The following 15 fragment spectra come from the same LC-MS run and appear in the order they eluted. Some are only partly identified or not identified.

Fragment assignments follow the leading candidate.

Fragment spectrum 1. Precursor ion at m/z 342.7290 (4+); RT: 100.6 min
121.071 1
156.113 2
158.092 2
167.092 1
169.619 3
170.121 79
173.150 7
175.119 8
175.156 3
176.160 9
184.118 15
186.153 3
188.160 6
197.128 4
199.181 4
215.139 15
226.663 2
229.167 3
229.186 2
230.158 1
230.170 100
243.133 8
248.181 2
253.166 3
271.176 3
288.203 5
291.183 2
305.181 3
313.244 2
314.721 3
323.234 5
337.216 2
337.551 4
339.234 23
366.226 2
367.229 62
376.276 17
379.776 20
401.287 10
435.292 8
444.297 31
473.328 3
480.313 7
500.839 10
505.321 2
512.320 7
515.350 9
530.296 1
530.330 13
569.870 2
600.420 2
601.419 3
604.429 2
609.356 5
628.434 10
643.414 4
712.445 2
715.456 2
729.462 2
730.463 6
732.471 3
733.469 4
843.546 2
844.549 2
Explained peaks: 376.276: y1 +K(+229.16), 323.234: y3^2 +IR, 379.776: y4^2 +I, 444.297: y5^2 +E, 500.839: y6^2 +L, 367.229: b1 +(+229.16)-H, 184.118: b1^2, 480.313: b2 +L, 609.356: b3 +E, 305.181: b3^2, 515.350: y2-NH3, 628.434: y3-NH3, 314.721: y3-NH3^2, 435.292: y5-H2O^2, 339.234: a1, 512.320: EIIR internal, 230.170: tag ion
Interpretation: (+229.16)-HLEIIRK(+229.16) as its M+1 isotope 0.60; alternatively (+229.16)-HLELLRK(+229.16) as its M+1 isotope 0.30; alternatively (+229.16)-HLEIK(+229.16)LR as its M+1 isotope 0.05

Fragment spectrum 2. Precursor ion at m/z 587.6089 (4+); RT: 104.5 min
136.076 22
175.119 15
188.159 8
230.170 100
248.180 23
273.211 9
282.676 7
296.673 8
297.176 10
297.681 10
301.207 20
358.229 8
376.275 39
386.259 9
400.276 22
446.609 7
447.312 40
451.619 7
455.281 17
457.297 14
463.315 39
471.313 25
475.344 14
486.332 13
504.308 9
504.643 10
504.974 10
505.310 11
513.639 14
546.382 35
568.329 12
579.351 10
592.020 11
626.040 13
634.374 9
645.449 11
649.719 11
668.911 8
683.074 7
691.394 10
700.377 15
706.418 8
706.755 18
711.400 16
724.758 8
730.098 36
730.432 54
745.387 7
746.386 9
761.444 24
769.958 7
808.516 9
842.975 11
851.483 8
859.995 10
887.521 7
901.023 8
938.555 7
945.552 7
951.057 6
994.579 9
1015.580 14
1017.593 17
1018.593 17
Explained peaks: 376.275: y1 +K(+229.16), 447.312: y2 +A, 546.382: y3 +V, 645.449: y4 +V, 808.516: y5 +Y, 994.579: y7 +GE, 711.400: y11^2, 938.555: y13^2 +PK(+229.16), 626.040: y13^3, 649.719: y14^3 +A, 301.207: b1 +(+229.16)-A, 400.276: b2 +V, 471.313: b3 +A, 463.315: b5^2 +PK(+229.16), 451.619: b9^3, 769.958: b11^2 +GE, 513.639: b11^3, 851.483: b12^2 +Y, 901.023: b13^2 +V, 761.444: b11-NH3^2, 842.975: b12-NH3^2, 273.211: a1, 136.076: imm. Y, 230.170: tag ion
Interpretation: (+229.16)-AVAPK(+229.16)PSSRGEYVVAK(+229.16) as its M+1 isotope 0.99
Theoretical neutral mass: 2345.4040 Da
Intensity explained: 50%

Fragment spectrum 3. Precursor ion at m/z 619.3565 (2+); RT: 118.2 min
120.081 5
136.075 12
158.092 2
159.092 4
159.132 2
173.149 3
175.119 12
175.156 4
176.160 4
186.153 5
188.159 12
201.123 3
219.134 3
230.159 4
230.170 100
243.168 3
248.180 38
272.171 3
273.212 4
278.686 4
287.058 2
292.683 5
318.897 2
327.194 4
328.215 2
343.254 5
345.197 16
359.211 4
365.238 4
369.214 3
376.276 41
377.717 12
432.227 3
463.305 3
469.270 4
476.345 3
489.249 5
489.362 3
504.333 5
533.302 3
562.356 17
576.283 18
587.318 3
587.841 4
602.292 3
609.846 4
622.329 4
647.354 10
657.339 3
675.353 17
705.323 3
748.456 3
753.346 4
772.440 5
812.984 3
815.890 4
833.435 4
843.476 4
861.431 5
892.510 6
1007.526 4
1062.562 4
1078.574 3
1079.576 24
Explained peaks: 376.276: y1 +K(+229.16), 562.356: y2 +W, 748.456: y4 +SV, 892.510: y6 +SG, 345.197: b1 +(+229.16)-D, 432.227: b2 +S, 489.249: b3 +G, 576.283: b4 +S, 675.353: b5 +V, 861.431: b6 +W, 657.339: b5-H2O, 647.354: a5, 833.435: a6, 609.846: precursor-H2O^2, 159.092: imm. W, 230.170: tag ion
Interpretation: (+229.16)-DSGSVWK(+229.16) as its M+1 isotope 0.99
Theoretical neutral mass: 1235.6916 Da
Intensity explained: 50%

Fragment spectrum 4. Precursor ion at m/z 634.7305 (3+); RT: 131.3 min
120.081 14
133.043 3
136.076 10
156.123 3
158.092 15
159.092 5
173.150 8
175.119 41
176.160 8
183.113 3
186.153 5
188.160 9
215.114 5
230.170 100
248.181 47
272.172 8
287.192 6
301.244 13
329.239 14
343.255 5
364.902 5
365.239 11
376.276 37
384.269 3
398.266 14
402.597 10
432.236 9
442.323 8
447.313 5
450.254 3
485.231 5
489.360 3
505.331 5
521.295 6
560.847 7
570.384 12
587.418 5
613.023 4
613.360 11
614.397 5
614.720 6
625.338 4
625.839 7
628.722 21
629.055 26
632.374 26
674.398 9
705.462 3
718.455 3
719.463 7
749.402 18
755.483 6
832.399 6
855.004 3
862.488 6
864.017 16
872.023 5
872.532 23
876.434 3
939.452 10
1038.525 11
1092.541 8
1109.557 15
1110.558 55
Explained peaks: 175.119: y1 +R, 674.398: y6, 343.255: b1 +(+229.16)-L, 614.397: b6^2, 719.463: b8^2 +PI, 158.092: y1-NH3, 628.722: precursor-NH3^3, 120.081: imm. F, 230.170: tag ion, 629.055: precursor-NH3^3 M+1
Interpretation: (+229.16)-LREELK(+229.16)PIAFAR as its M+1 isotope 0.55

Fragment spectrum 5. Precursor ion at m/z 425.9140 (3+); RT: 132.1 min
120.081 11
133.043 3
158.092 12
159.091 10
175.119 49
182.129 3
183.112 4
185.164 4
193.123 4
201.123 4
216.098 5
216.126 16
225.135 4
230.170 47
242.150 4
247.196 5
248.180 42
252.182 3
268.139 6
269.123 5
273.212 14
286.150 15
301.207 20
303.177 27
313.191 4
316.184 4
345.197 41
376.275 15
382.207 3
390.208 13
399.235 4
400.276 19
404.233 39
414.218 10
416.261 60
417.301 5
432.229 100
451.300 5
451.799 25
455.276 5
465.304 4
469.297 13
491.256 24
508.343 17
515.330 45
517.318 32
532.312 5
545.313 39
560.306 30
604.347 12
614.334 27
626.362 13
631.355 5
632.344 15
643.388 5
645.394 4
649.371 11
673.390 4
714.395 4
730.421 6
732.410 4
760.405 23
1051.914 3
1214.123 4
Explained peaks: 175.119: y1 +R, 303.177: y2 +Q, 416.261: y3 +L, 515.330: y4 +V, 643.388: y5 +Q, 730.421: y6 +S, 345.197: b1 +(+229.16)-D, 432.229: b2 +S, 545.313: b3 +L, 632.344: b4 +S, 760.405: b5 +Q, 158.092: y1-NH3, 286.150: y2-NH3, 399.235: y3-NH3, 626.362: y5-NH3, 414.218: b2-H2O, 614.334: b4-H2O, 404.233: a2, 517.318: a3, 604.347: a4, 732.410: a5, 183.112: SL-H2O internal, 201.123: SL internal, 216.098: SQ internal, 242.150: LQ internal, 230.170: tag ion
Interpretation: (+229.16)-DSLSQVLQR as its M+1 isotope 0.99
Theoretical neutral mass: 1273.7193 Da
Intensity explained: 63%

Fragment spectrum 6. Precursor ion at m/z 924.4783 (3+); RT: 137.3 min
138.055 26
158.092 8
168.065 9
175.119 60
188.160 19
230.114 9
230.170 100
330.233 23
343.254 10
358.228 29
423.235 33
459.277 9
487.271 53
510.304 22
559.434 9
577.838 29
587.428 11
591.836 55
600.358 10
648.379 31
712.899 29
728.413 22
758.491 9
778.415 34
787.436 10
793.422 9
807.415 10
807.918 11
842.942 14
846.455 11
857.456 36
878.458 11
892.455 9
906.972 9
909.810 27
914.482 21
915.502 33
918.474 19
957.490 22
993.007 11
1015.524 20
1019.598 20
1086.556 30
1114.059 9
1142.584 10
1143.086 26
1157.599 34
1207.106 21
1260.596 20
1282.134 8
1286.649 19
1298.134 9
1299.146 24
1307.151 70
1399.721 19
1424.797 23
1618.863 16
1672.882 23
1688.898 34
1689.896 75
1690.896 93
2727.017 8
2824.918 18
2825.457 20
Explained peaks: 175.119: y1 +R, 914.482: y7, 1015.524: y8 +T, 1157.599: y10 +AA, 1286.649: y11 +E, 1399.721: y12 +L, 778.415: y13^2 +R, 906.972: y15^2 +QE, 957.490: y16^2 +T, 1142.584: y19^2 +LQE, 1207.106: y20^2 +E, 358.228: b1 +(+229.16)-Q, 487.271: b2 +E, 600.358: b3 +L, 728.413: b4 +Q, 857.456: b5 +E, 1086.556: b7 +TQ, 807.415: b11^2, 842.942: b12^2 +A, 878.458: b13^2 +A, 993.007: b15^2 +TQ, 1114.059: b17^2 +QN, 158.092: y1-NH3, 330.233: a1, 459.277: a2, 918.474: precursor-NH3^3, 230.170: tag ion, 807.918: b11^2 M+1, 1143.086: y19^2 M+1
Interpretation: (+229.16)-QELQETQERLEAATQQNQQLR as its M+1 isotope 0.99
Theoretical neutral mass: 2769.4208 Da
Intensity explained: 45%

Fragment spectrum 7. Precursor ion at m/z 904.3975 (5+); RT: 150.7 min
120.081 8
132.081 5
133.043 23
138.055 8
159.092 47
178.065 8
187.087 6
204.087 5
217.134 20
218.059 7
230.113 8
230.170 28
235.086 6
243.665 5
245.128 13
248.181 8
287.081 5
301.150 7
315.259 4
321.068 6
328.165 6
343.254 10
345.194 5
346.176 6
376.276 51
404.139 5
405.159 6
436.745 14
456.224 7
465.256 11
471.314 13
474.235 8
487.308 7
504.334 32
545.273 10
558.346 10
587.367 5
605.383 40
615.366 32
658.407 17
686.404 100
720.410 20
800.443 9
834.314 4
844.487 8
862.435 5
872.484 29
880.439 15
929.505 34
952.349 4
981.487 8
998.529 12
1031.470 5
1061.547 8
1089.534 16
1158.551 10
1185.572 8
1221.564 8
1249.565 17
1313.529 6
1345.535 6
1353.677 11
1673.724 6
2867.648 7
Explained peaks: 376.276: y1 +K(+229.16), 504.334: y2 +Q, 605.383: y3 +T, 720.410: y4 +D, 880.439: y5 +C(+57.02), 981.487: y6 +T, 1185.572: y8 +GF, 1353.677: y10 +PA, 1673.724: y12 +C(+57.02)C(+57.02), 343.254: b1 +(+229.16)-L, 471.314: b2 +Q, 558.346: b3 +S, 615.366: b4 +G, 686.404: b5 +A, 872.484: b6 +W, 929.505: b7 +G, 1089.534: b8 +C(+57.02), 1249.565: b9 +C(+57.02), 487.308: y2-NH3, 587.367: y3-H2O, 862.435: y5-H2O, 315.259: a1, 658.407: a5, 844.487: a6, 1061.547: a8, 1221.564: a9, 217.134: PF-CO internal, 218.059: GC(+57.02) internal, 230.113: TQ internal, 245.128: PF internal, 301.150: TQA internal, 321.068: C(+57.02)C(+57.02) internal, 328.165: PFT-H2O internal, 346.176: PFT internal, 404.139: WGC(+57.02) internal, 405.159: C(+57.02)PF internal, 474.235: PFTQ internal, 545.273: PFTQA internal, 120.081: imm. F, 133.043: imm. C(cam), 159.092: imm. W, 230.170: tag ion
Interpretation: (+229.16)-LQSGAWGC(+57.02)C(+57.02)PFTQAVC(+57.02)C(+57.02)EDHIHC(+57.02)C(+57.02)PAGFTC(+57.02)DTQK(+229.16) as its M+1 isotope 0.98
Theoretical neutral mass: 4515.9450 Da
Intensity explained: 82%

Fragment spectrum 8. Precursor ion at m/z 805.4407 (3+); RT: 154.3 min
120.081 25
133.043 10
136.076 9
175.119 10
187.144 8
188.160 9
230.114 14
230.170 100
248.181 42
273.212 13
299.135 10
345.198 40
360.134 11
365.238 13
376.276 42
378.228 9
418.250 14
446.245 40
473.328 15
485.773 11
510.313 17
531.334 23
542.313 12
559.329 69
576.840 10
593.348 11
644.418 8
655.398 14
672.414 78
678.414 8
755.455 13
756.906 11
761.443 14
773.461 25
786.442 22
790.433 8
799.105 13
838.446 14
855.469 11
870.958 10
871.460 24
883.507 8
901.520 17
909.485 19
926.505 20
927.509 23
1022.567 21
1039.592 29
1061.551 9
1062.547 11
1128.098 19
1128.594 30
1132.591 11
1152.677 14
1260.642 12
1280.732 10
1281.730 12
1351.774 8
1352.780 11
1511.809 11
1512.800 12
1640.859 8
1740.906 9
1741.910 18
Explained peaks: 376.276: y1 +K(+229.16), 855.469: y4 +C(+57.02)YR, 926.505: y5 +A, 1039.592: y6 +L, 1152.677: y7 +I, 576.840: y7^2, 1280.732: y8 +Q, 1351.774: y9 +A, 1511.809: y10 +C(+57.02), 1740.906: y12 +TQ, 870.958: y12^2, 927.509: y13^2 +I, 345.198: b1 +(+229.16)-D, 446.245: b2 +T, 559.329: b3 +L, 672.414: b4 +I, 773.461: b5 +T, 901.520: b6 +Q, 1061.551: b7 +C(+57.02), 1132.591: b8 +A, 1260.642: b9 +Q, 678.414: y3-NH3, 838.446: y4-NH3, 909.485: y5-NH3, 1022.567: y6-NH3, 755.455: b5-H2O, 883.507: b6-H2O, 418.250: a2, 531.334: a3, 644.418: a4, 799.105: precursor-NH3^3, 230.114: TQ internal, 360.134: QC(+57.02)A internal, 133.043: imm. C(cam), 136.076: imm. Y, 230.170: tag ion, 871.460: y12^2 M+1, 1062.547: b7 M+1, 1281.730: y8 M+1, 1352.780: y9 M+1, 1512.800: y10 M+1, 1741.910: y12 M+1
Interpretation: (+229.16)-DTLITQC(+57.02)AQILAC(+57.02)YRK(+229.16) as its M+2 isotope 0.99
Theoretical neutral mass: 2411.3071 Da
Intensity explained: 73%

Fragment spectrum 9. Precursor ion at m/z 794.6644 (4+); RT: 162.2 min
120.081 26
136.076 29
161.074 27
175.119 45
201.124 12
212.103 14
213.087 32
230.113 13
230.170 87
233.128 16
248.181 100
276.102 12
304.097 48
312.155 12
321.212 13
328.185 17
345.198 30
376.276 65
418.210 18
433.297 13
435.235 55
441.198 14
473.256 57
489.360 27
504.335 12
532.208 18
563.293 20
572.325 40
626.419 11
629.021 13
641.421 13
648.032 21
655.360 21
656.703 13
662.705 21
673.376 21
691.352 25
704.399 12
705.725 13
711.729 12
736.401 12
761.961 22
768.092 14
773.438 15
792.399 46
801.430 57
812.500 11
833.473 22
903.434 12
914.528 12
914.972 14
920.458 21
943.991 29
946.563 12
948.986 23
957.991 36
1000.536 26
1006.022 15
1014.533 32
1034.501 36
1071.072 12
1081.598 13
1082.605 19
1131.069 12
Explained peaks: 175.119: y1 +R, 435.235: y3 +PY, 563.293: y4 +Q, 691.352: y5 +Q, 792.399: y6 +T, 920.458: y7 +Q, 1034.501: y8 +N, 1131.069: y19^2, 345.198: b1 +(+229.16)-D, 473.256: b2 +Q, 572.325: b3 +V, 673.376: b4 +T, 801.430: b5 +Q, 957.991: b15^2, 1014.533: b16^2 +L, 1071.072: b17^2 +L, 418.210: y3-NH3, 903.434: y7-NH3, 655.360: b4-H2O, 948.986: b15-H2O^2, 1006.022: b16-NH3^2, 773.438: a5, 201.124: VT internal, 212.103: TQ-H2O internal, 230.113: TQ internal, 136.076: imm. Y, 230.170: tag ion
Interpretation: (+229.16)-DQVTQLSQELDRANSLLNQTQQPYR as its M+1 isotope 0.99
Theoretical neutral mass: 3173.6268 Da
Intensity explained: 51%

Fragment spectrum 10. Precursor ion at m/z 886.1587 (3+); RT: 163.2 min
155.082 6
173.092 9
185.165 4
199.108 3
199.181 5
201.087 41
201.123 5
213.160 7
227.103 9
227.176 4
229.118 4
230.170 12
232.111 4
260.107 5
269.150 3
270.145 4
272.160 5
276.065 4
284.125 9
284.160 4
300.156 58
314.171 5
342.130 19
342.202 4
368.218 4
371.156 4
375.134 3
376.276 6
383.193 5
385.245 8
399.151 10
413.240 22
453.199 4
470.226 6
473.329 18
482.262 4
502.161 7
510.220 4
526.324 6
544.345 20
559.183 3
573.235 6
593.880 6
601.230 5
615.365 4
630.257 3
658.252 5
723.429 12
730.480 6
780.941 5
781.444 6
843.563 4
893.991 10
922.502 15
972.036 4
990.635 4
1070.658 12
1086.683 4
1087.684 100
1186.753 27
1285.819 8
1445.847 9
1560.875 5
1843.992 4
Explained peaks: 376.276: y1 +K(+229.16), 473.329: y2 +P, 730.480: y4 +TR, 843.563: y5 +L, 990.635: y6 +F, 1087.684: y7 +P, 544.345: y7^2, 1186.753: y8 +V, 593.880: y8^2, 1285.819: y9 +V, 1445.847: y10 +C(+57.02), 723.429: y10^2, 1560.875: y11 +D, 780.941: y11^2, 893.991: y13^2 +PE, 1843.992: y14 +G, 922.502: y14^2, 972.036: y15^2 +V, 201.087: b2 +AE, 300.156: b3 +V, 413.240: b4 +L, 526.324: b5 +I, 1070.658: y7-NH3, 173.092: a2, 272.160: a3, 385.245: a4, 155.082: GP internal, 185.165: VL-CO internal, 199.108: PE-CO internal, 199.181: LI-CO internal, 201.123: IS internal, 213.160: VL internal, 227.103: PE internal, 227.176: LI internal, 229.118: EV internal, 232.111: C(+57.02)V-CO internal, 260.107: C(+57.02)V internal, 276.065: DC(+57.02) internal, 284.125: GPE internal, 342.130: PED internal, 342.202: EVL internal, 375.134: DC(+57.02)V internal, 383.193: VGPE internal, 399.151: GPED internal, 502.161: PEDC(+57.02) internal, 601.230: PEDC(+57.02)V internal, 615.365: PFLTR internal, 230.170: tag ion, 781.444: y11^2 M+1
Interpretation: AEVLISTVGPEDC(+57.02)VVPFLTRPK(+229.16) 0.99
Theoretical neutral mass: 2655.4509 Da
Intensity explained: 90%

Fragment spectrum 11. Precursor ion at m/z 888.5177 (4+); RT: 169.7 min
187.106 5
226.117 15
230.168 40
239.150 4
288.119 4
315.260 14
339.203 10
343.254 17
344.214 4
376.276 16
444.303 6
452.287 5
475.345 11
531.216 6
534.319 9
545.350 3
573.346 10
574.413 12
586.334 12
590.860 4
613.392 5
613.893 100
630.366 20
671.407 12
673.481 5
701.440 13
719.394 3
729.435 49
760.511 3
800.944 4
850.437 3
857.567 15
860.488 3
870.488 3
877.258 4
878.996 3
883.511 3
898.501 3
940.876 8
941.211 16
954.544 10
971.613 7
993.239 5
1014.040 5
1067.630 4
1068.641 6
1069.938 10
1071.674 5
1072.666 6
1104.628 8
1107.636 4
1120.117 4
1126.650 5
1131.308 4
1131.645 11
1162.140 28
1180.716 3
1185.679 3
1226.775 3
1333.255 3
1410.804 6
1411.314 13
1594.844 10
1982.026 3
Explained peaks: 376.276: y1 +K(+229.16), 475.345: y2 +V, 574.413: y3 +V, 673.481: y4 +V, 760.511: y5 +S, 857.567: y6 +P, 971.613: y7 +N, 1226.775: y9 +VR, 613.893: y9^2, 671.407: y10^2 +D, 800.944: y13^2 +SGD, 878.996: y14^2 +R, 586.334: y14^3, 1410.804: y24^2, 940.876: y24^3, 343.254: b1 +(+229.16)-I, 444.303: b2 +T, 573.346: b3 +E, 630.366: b4 +G, 729.435: b5 +V, 954.544: b7 +PQ, 1067.630: b8 +L, 1180.716: b9 +L, 1104.628: b19^2, 1162.140: b20^2 +D, 870.488: y14-NH3^2, 1014.040: y17-NH3^2, 1120.117: y19-NH3^2, 315.260: a1, 545.350: a3, 701.440: a5, 883.511: precursor-H2O^4, 187.106: SV internal, 226.117: PQ internal, 288.119: TEG internal, 339.203: PQL internal, 452.287: PQLL internal, 230.168: tag ion, 941.211: y24^3 M+1, 1068.641: b8 M+1, 1411.314: y24^2 M+1
Interpretation: (+229.16)-ITEGVPQLLIVLTADRSGDDVRNPSVVVK(+229.16) as its M+2 isotope 0.99
Theoretical neutral mass: 3548.0343 Da
Intensity explained: 82%

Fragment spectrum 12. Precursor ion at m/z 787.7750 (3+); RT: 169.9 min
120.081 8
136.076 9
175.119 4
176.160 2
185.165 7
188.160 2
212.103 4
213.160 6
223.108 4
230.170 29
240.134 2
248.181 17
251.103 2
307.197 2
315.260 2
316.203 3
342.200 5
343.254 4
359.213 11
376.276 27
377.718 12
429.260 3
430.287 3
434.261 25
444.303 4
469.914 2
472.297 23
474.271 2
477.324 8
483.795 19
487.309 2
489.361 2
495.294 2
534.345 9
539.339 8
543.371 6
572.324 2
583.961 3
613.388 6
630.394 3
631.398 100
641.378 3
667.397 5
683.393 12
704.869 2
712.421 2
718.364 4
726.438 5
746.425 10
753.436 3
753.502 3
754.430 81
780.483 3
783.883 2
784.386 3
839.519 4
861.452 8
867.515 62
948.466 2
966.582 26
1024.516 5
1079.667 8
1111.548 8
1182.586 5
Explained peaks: 376.276: y1 +K(+229.16), 477.324: y2 +T, 534.345: y3 +G, 631.398: y4 +P, 316.203: y4^2, 746.425: y5 +D, 861.452: y6 +D, 1024.516: y7 +Y, 1111.548: y8 +S, 1182.586: y9 +A, 359.213: b1 +(+229.16)-E, 472.297: b2 +I, 683.393: b5 +PGG, 754.430: b6 +A, 867.515: b7 +L, 966.582: b8 +V, 1079.667: b9 +L, 613.388: y4-H2O, 307.197: y4-H2O^2, 444.303: a2, 726.438: a6, 839.519: a7, 185.165: LV-CO internal, 212.103: PGG internal, 213.160: LV internal, 223.108: SY-CO internal, 251.103: SY internal, 495.294: PGGALV internal, 136.076: imm. Y, 230.170: tag ion
Interpretation: (+229.16)-EIPGGALVLVASYDDPGTK(+229.16) as its M+1 isotope 0.99
Theoretical neutral mass: 2359.3041 Da
Intensity explained: 74%

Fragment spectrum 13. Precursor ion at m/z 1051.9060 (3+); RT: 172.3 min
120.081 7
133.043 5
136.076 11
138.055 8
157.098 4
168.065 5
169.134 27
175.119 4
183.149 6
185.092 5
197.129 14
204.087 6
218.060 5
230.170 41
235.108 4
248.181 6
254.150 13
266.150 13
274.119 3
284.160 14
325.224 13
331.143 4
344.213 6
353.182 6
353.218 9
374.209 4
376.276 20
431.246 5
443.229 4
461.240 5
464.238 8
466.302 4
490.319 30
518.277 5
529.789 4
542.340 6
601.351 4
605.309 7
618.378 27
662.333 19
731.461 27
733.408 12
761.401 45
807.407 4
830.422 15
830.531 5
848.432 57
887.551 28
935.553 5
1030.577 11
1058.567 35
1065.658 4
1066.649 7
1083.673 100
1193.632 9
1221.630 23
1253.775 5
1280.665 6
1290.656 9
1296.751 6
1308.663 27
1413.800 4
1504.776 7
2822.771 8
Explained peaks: 376.276: y1 +K(+229.16), 490.319: y2 +N, 618.378: y3 +Q, 731.461: y4 +L, 830.531: y5 +V, 887.551: y6 +G, 1083.673: y8 +PV, 542.340: y8^2, 1253.775: y10 +GI, 1413.800: y11 +C(+57.02), 344.213: b1 +(+229.16)-N, 431.246: b2 +S, 518.277: b3 +S, 605.309: b4 +S, 662.333: b5 +G, 761.401: b6 +V, 848.432: b7 +S, 1058.567: b9 +PL, 1221.630: b10 +Y, 1308.663: b11 +S, 1504.776: b13 +PV, 601.351: y3-NH3, 1066.649: y8-NH3, 830.422: b7-H2O, 1290.656: b11-H2O, 733.408: a6, 1030.577: a9, 1193.632: a10, 1280.665: a11, 157.098: GV internal, 169.134: PV-CO internal, 185.092: SP internal, 197.129: PV internal, 218.060: C(+57.02)G internal, 235.108: SF internal, 254.150: PVG internal, 266.150: VSP-H2O internal, 284.160: VSP internal, 331.143: C(+57.02)GI internal, 353.218: PVGV internal, 374.209: PLY internal, 461.240: SPLY internal, 466.302: PVGVL internal, 120.081: imm. F, 133.043: imm. C(cam), 136.076: imm. Y, 230.170: tag ion
Interpretation: (+229.16)-NSSSGVSPLYSPVSFC(+57.02)GIPVGVLQNK(+229.16) as its M+2 isotope 0.99
Theoretical neutral mass: 3150.6789 Da
Intensity explained: 88%

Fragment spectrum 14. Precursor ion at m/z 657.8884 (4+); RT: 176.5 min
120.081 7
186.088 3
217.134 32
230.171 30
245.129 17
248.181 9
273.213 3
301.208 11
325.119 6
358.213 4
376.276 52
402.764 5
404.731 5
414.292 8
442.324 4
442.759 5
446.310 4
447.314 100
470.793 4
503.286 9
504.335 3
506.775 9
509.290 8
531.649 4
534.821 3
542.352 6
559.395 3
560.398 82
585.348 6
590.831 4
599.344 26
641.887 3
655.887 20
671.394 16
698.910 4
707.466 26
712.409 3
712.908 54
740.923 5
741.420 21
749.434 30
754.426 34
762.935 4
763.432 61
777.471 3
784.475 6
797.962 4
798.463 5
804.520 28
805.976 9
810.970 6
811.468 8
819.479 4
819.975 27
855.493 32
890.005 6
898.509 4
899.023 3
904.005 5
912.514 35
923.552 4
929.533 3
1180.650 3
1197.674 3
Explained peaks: 376.276: y1 +K(+229.16), 447.314: y2 +A, 560.398: y3 +L, 707.466: y4 +F, 804.520: y5 +P, 402.764: y5^2, 301.208: b1 +(+229.16)-A, 414.292: b2 +L, 542.352: b3 +Q, 671.394: b4 +E, 784.475: b5 +L, 470.793: b6^2 +R, 534.821: b7^2 +Q, 1197.674: b8 +E, 599.344: b8^2, 655.887: b9^2 +L, 712.908: b10^2 +N, 763.432: b11^2 +T, 819.975: b12^2 +L, 855.493: b13^2 +A, 912.514: b14^2 +N, 923.552: b6-NH3, 1180.650: b8-NH3, 590.831: b8-NH3^2, 754.426: b11-H2O^2, 810.970: b12-H2O^2, 811.468: b12-NH3^2, 904.005: b14-NH3^2, 273.213: a1, 186.088: AN internal, 217.134: PF-CO internal, 245.129: PF internal, 358.213: PFL internal, 120.081: imm. F, 230.171: tag ion
Interpretation: (+229.16)-ALQELRQELNTLANPFLAK(+229.16) as its M+1 isotope 0.99
Theoretical neutral mass: 2626.5212 Da
Intensity explained: 80%

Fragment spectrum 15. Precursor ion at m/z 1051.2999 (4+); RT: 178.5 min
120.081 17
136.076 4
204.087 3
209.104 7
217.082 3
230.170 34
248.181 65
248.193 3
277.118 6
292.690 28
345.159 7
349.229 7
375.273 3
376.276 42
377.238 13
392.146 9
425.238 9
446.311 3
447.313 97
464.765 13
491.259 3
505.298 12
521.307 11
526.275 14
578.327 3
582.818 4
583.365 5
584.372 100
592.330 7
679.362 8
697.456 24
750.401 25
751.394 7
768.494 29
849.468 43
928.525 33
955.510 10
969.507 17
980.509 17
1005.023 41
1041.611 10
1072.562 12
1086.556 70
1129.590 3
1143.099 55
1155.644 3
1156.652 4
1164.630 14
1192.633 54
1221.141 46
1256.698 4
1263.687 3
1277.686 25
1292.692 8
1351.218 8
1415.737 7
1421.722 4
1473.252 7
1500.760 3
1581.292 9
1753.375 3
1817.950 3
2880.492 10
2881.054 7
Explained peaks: 377.238: b1 +(+229.16)-F, 505.298: b2 +Q, 592.330: b3 +S, 679.362: b4 +S, 750.401: b5 +A, 849.468: b6 +V, 980.509: b7 +M, 1164.630: b9 +AL, 1292.692: b10 +Q, 1421.722: b11 +E, 1753.375: y29-NH3^2, 120.081: imm. F, 136.076: imm. Y, 230.170: tag ion
Interpretation: (+229.16)-FQSSAVMALQEAC(+57.02)EAYLVGLFEDTNLC(+57.02)AIHAK(+229.16)R as its M+1 isotope 0.85
Theoretical neutral mass: 4200.1212 Da
Intensity explained: 18%

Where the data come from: The sample comes from Homo sapiens. Sample details: material: lung tissue; clinical group: never-smoker lung adenocarcinoma without EGFR or ALK alteration; extract: tryptic peptides, high-pH reversed-phase fraction, global proteome; fraction: 19. The proteins were cleaved with trypsin. Note that the data were acquired on Q Exactive with HCD fragmentation.